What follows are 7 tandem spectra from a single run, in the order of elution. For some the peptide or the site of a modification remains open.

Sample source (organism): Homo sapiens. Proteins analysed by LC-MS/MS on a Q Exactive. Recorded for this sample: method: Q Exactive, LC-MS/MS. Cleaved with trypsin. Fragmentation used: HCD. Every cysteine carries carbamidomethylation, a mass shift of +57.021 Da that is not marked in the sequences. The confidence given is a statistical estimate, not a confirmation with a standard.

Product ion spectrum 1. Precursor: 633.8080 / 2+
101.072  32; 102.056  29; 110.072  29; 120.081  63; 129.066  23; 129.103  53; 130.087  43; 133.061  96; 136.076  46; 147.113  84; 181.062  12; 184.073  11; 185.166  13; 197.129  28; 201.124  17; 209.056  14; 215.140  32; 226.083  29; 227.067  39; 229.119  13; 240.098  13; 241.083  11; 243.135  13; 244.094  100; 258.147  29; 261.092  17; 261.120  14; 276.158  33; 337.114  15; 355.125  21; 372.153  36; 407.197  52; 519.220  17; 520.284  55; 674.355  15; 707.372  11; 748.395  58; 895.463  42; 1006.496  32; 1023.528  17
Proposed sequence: DQQFLN(deam)LMEK - 99%
Molecular formula: C55H87N13O19S; Theoretical neutral mass: 1265.5962 Da; Matched intensity: 70%; Observed mass: 1265.601 Da
Annotated peaks:
| m/z | ion |
|---|---|
| 101.072 | immonium Q |
| 102.056 | immonium E |
| 120.081 | immonium F |
| 129.103 | y(1)-H2O |
| 130.087 | y(1)-NH3 |
| 147.113 | y(1) |
| 201.124 | LN(deam)-CO internal |
| 226.083 | b(2)-H2O |
| 227.067 | b(2)-NH3 |
| 229.119 | LN(deam) internal |
| 244.094 | b(2) |
| 258.147 | y(2)-H2O |
| 261.092 | ME internal |
| 276.158 | y(2) |
| 355.125 | b(3)-NH3 |
| 372.153 | b(3) |
| 407.197 | y(3) |
| 519.220 | b(4) |
| 520.284 | y(4) |
| 748.395 | y(6) |
| 895.463 | y(7) |
| 1006.496 | y(8)-NH3 |
| 1023.528 | y(8) |

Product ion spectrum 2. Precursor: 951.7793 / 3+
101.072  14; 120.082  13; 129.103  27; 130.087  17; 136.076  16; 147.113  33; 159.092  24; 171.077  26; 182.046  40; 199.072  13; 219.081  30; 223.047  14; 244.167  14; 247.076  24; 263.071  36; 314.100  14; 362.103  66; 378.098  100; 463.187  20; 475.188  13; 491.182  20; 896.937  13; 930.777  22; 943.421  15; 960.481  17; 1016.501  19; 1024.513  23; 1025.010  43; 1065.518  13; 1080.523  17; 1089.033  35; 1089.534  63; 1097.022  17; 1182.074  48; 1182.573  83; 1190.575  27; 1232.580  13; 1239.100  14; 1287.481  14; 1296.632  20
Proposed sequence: DM(ox)DLWEQQEEERITTMQLEREK - 90%
Molecular formula: C118H189N33O45S2; Theoretical neutral mass: 2852.2957 Da; Matched intensity: 59%; Source protein: Eukaryotic translation initiation factor 3 subunit A (EIF3A, Q14152); Observed mass: 2852.316 Da
Annotated peaks:
| m/z | ion |
|---|---|
| 101.072 | immonium Q |
| 129.103 | y(1)-H2O |
| 130.087 | y(1)-NH3 |
| 147.113 | y(1) |
| 159.092 | immonium W |
| 199.072 | b(2)-CH4SO |
| 263.071 | b(2) |
| 314.100 | b(3)-CH4SO |
| 378.098 | b(3) |
| 463.187 | a(4) |
| 491.182 | b(4) |
| 960.481 | y(15)++ |
| 1024.513 | y(16)++ |
| 1025.010 | y(16)++ 13C |
| 1080.523 | y(17)-NH3++ |
| 1089.033 | y(17)++ |
| 1089.534 | y(17)++ 13C |
| 1182.074 | y(18)++ |
| 1182.573 | y(18)++ 13C |

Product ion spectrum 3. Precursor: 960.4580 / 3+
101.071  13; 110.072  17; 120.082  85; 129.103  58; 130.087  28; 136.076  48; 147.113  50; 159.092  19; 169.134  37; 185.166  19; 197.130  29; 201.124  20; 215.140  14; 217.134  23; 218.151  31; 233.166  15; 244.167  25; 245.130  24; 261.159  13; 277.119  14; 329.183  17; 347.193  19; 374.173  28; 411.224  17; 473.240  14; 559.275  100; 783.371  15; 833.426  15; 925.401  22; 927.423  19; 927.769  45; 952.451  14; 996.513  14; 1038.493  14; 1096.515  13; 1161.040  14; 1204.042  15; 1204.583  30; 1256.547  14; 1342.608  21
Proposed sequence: VPFESEDNQGIVYAWVGRASDPDEAK - 90%
Molecular formula: C127H187N33O44; Theoretical neutral mass: 2878.3410 Da; Matched intensity: 67%; Source protein: Protein flightless-1 homolog (FLII, Q13045); Observed mass: 2878.352 Da
Annotated peaks:
| m/z | ion |
|---|---|
| 101.071 | immonium Q |
| 120.082 | immonium F |
| 129.103 | y(1)-H2O |
| 130.087 | y(1)-NH3 |
| 136.076 | immonium Y |
| 147.113 | y(1) |
| 159.092 | immonium W |
| 169.134 | a(2) |
| 197.130 | b(2) |
| 201.124 | y(2)-NH3 |
| 217.134 | PF-CO internal |
| 218.151 | y(2) |
| 245.130 | PF internal |
| 277.119 | FE internal |
| 329.183 | y(3)-H2O |
| 347.193 | y(3) |
| 374.173 | PFE internal |
| 473.240 | b(4) |
| 559.275 | y(5) |
| 1038.493 | y(19)++ |
| 1161.040 | b(21)++ |
| 1204.042 | y(22)++ |

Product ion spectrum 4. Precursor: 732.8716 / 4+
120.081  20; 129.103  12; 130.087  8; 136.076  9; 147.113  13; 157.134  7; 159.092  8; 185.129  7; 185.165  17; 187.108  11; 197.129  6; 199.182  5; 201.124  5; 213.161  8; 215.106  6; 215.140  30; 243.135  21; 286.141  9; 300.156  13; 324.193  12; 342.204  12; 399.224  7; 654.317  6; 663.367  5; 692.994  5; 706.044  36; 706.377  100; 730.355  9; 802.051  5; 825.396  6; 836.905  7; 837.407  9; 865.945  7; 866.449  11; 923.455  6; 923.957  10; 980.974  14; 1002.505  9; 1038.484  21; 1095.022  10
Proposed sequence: EIVLADVIDN(deam)DSWRLWPSGDRSQQK - 90%
Molecular formula: C128H198N36O43; Theoretical neutral mass: 2927.4413 Da; Matched intensity: 48%; Source protein: Bifunctional phosphoribosylaminoimidazole carboxylase/phosphoribosylaminoimidazole succinocarboxamide synthetase (PAICS, P22234); Observed mass: 2927.457 Da
Annotated peaks:
| m/z | ion |
|---|---|
| 129.103 | y(1)-H2O |
| 130.087 | y(1)-NH3 |
| 147.113 | y(1) |
| 159.092 | immonium W |
| 215.140 | a(2) |
| 243.135 | b(2) |
| 286.141 | ADV internal |
| 300.156 | LAD internal |
| 324.193 | b(3)-H2O |
| 342.204 | b(3) |
| 399.224 | VLAD internal |
| 654.317 | y(16)+++ |
| 730.355 | y(18)+++ |
| 825.396 | y(21)+++ |
| 865.945 | y(14)++ |
| 866.449 | y(14)++ 13C |
| 923.455 | y(15)++ |
| 923.957 | y(15)++ 13C |
| 980.974 | y(16)++ |
| 1002.505 | y(9) |
| 1038.484 | y(17)++ |
| 1095.022 | y(18)++ |

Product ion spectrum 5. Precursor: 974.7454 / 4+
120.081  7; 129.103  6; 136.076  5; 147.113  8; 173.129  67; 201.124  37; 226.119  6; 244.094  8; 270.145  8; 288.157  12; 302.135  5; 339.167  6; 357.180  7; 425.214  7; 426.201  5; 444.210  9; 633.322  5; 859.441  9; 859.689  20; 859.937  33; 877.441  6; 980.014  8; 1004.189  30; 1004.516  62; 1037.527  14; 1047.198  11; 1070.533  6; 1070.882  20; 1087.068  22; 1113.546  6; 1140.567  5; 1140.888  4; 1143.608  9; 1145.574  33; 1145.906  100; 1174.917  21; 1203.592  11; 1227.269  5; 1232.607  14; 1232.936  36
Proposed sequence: SLSSSPQAQPPRPAELSDEEVAELFQRLAETQQEK - 60%; alternatively anything else - 40%
Observed mass: 3894.952 Da
Annotated peaks:
| m/z | ion |
|---|---|
| 120.081 | immonium F |
| 129.103 | y(1)-H2O |
| 147.113 | y(1) |
| 173.129 | a(2) |
| 201.124 | b(2) |
| 270.145 | b(3)-H2O |
| 288.157 | b(3) |
| 302.135 | AET internal |
| 357.180 | b(4)-H2O |
| 425.214 | PQAQ internal |
| 444.210 | b(5)-H2O |
| 633.322 | y(5) |
| 1004.189 | y(26)+++ |
| 1004.516 | y(26)+++ 13C |
| 1070.533 | y(28)+++ |
| 1145.574 | y(30)+++ |
| 1145.906 | y(30)+++ 13C |
| 1203.592 | b(23)++ |
| 1232.607 | y(33)+++ |
| 1232.936 | y(33)+++ 13C |

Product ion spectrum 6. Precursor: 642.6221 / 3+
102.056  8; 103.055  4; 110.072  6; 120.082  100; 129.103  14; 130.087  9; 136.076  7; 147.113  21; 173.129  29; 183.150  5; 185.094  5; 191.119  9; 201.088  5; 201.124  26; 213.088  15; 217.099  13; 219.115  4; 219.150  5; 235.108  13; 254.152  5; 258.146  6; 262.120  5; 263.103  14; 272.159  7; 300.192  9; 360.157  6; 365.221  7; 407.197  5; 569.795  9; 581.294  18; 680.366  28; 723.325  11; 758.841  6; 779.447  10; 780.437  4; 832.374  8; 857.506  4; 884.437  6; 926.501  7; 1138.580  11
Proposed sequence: FN(deam)FASDVLDHWADMEK - 90%
Molecular formula: C87H120N20O28S; Theoretical neutral mass: 1924.8302 Da; Matched intensity: 49%; Observed mass: 1924.844 Da
Annotated peaks:
| m/z | ion |
|---|---|
| 102.056 | immonium E |
| 110.072 | immonium H |
| 120.082 | immonium F |
| 129.103 | y(1)-H2O |
| 130.087 | y(1)-NH3 |
| 147.113 | y(1) |
| 191.119 | FA-CO internal |
| 219.115 | FA internal |
| 235.108 | a(2) |
| 258.146 | y(2)-H2O |
| 263.103 | b(2) |
| 407.197 | y(3) |
| 723.325 | y(12)++ |
| 758.841 | y(13)++ |
| 832.374 | y(14)++ |

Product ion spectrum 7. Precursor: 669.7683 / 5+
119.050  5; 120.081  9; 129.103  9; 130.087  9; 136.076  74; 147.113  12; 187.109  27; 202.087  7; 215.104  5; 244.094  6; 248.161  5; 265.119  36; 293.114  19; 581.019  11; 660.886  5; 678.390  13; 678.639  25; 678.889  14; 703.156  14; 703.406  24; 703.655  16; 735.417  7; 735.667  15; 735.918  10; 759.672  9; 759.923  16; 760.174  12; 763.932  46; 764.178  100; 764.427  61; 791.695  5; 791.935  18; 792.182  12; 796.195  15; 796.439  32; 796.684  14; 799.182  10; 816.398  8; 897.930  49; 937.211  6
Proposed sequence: YENEVALRQSVEADINGLRRVLDELTLTK - 60%; alternatively anything else - 40%
Observed mass: 3343.805 Da
Annotated peaks:
| m/z | ion |
|---|---|
| 129.103 | y(1)-H2O |
| 130.087 | y(1)-NH3 |
| 136.076 | immonium Y |
| 147.113 | y(1) |
| 248.161 | y(2) |
| 265.119 | a(2) |
| 293.114 | b(2) |
| 581.019 | y(15)+++ |
| 937.211 | y(25)+++ |